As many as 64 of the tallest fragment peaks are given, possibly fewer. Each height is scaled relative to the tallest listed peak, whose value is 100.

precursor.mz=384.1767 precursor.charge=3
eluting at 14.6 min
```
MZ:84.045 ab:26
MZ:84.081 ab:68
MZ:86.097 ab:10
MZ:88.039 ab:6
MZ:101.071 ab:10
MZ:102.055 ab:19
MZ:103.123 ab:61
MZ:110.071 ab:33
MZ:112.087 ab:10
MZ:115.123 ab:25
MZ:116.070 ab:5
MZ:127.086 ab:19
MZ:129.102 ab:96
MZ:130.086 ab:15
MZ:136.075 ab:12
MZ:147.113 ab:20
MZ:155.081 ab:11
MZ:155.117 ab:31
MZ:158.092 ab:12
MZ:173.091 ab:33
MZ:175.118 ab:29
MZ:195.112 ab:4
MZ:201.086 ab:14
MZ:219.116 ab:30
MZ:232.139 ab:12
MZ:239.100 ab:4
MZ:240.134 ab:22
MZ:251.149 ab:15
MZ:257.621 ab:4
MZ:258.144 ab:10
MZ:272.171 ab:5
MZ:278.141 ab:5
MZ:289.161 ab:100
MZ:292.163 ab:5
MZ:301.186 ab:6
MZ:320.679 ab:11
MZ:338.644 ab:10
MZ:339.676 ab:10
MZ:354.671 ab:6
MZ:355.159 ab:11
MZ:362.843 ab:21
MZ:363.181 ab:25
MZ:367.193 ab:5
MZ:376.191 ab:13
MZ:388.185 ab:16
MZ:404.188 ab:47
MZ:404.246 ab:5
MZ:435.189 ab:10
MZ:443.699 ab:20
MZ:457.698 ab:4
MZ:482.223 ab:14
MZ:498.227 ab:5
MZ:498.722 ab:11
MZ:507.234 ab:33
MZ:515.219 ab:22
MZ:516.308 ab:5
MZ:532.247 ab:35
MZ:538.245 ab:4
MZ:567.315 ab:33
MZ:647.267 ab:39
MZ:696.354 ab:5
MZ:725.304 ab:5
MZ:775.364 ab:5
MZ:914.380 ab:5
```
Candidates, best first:
- M[Oxidation]VEKDQDGGR, almost certain, 99%
Modifications: oxidation on M1
Elemental formula: C44H75N15O19S
Calculated monoisotopic mass: 1149.5084 Da
Mass error: -0.1 ppm
Matched intensity: 45%
Bond coverage: 7 of 9
Source protein: Small ribosomal subunit protein eS19 (Rps19, Q9CZX8)
Protein's organism: Mus musculus
Measured neutral mass: 1149.508 Da
Residues the ladder does not order: M1-E3
Peaks accounted for:
m/z 175.118: y1
m/z 232.139: y2
m/z 289.161: y3
m/z 404.188: y4
m/z 532.247: y5
m/z 647.267: y6
m/z 775.364: y7
m/z 388.185: y7²⁺
m/z 158.092: y1-NH3
m/z 515.219: y5-NH3
m/z 257.621: y5-H2O²⁺
m/z 443.699: y8-H2O²⁺
m/z 219.116: a2
m/z 362.843: precursor-CH4SO³⁺
m/z 84.045: E-H2O immonium
m/z 84.081: K-NH3 immonium
m/z 88.039: D immonium
m/z 101.071: Q immonium
m/z 102.055: E immonium
m/z 112.087: R-NH3 immonium
m/z 363.181: precursor-CH4SO³⁺ iso1

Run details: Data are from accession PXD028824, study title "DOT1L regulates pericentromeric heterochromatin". The biological material was derived from Mus musculus. Proteolysis was carried out with trypsin. Instrument = Q Exactive Plus.